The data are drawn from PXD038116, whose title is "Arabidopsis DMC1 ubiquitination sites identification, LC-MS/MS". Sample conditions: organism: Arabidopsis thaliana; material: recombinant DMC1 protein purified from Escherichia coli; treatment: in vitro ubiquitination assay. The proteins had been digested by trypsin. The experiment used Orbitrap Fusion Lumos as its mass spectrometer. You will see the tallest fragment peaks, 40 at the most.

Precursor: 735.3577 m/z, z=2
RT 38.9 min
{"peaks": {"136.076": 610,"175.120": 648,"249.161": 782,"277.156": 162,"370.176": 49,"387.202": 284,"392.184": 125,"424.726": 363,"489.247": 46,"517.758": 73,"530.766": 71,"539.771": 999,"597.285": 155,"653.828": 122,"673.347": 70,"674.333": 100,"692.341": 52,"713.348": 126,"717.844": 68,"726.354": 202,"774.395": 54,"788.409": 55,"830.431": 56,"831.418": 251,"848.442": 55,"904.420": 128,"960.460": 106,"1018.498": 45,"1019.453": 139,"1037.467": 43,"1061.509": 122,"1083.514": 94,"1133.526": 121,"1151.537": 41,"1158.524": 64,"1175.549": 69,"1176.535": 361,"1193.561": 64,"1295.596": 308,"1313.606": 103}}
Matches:
1. YIDTEGTFRPDR (confident)
PTMs: none | Monoisotopic mass: 1468.6947 Da | Precursor mass error: +4.2 ppm | Intensity explained: 84% | Bond coverage: 7 of 11 | Specificity: one end was not made by the enzyme
Peak assignments: 175.12 y1, 387.20 y3, 848.44 y7, 424.73 y7^2, 489.25 y8^2, 539.77 y9^2, 1193.56 y10, 597.29 y10^2, 653.83 y11^2, 277.16 b2, 392.18 b3, 1083.51 b9, 1295.60 b11, 370.18 y3-NH3, 673.35 y5-NH3, 774.40 y6-NH3, 830.43 y7-H2O, 831.42 y7-NH3, 960.46 y8-NH3, 1061.51 y9-NH3, 530.77 y9-H2O^2, 1175.55 y10-H2O, 1176.54 y10-NH3, 249.16 a2, 726.35 precursor-H2O^2, 136.08 imm(Y)